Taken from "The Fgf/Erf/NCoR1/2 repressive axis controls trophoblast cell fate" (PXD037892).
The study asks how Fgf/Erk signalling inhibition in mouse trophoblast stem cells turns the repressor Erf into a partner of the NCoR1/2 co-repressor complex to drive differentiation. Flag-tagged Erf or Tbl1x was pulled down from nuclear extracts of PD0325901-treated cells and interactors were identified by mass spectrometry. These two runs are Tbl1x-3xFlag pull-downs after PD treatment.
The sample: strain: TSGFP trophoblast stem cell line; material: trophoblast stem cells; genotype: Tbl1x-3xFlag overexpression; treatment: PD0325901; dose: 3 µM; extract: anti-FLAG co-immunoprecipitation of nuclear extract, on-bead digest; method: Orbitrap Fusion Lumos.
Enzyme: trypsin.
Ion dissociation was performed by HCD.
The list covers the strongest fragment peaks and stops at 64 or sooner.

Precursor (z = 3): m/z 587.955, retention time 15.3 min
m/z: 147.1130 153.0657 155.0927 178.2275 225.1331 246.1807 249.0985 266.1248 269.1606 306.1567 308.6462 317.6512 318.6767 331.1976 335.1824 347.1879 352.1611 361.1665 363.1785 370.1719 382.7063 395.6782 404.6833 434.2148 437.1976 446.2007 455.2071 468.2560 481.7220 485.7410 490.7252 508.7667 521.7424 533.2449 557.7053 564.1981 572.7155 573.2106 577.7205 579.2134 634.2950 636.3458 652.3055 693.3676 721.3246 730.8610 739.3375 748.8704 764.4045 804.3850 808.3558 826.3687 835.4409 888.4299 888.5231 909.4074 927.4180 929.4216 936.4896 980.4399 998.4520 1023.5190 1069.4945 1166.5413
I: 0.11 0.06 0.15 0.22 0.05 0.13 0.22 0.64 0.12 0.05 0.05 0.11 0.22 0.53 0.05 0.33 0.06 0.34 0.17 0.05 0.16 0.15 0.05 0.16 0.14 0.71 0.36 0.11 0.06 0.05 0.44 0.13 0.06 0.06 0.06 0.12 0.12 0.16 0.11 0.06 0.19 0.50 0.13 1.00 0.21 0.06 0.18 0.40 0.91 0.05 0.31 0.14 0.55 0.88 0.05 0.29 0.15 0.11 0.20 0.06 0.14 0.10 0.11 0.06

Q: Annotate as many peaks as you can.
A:
147.1130 y1
331.1976 y3
468.2560 y4
636.3458 y6
318.6767 y6++
693.3676 y7
347.1879 y7++
764.4045 y8
382.7063 y8++
835.4409 y9
936.4896 y10
1023.5190 y11
748.8704 y16++
266.1248 b2
363.1785 b3
652.3055 b6
739.3375 b7
370.1719 b7++
826.3687 b8
927.4180 b9
998.4520 b10
1069.4945 b11
804.3850 y17-NH3++
249.0985 b2-NH3
533.2449 b5-H2O
634.2950 b6-H2O
317.6512 b6-H2O++
721.3246 b7-H2O
361.1665 b7-H2O++
808.3558 b8-H2O
404.6833 b8-H2O++
909.4074 b9-H2O
455.2071 b9-H2O++
980.4399 b10-H2O
490.7252 b10-H2O++
335.1824 a3
306.1567 int. PAH

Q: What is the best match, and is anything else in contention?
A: HQPTSTSSTAAGPAHPSK (99%)

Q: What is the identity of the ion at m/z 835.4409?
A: You are looking at y9 at m/z 835.4409, which corresponds to the last 9 residues (AAGPAHPSK), charge 1+.

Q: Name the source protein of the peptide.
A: E1A binding protein p400 (Ep400, F6R9G0), residues 198 to 215.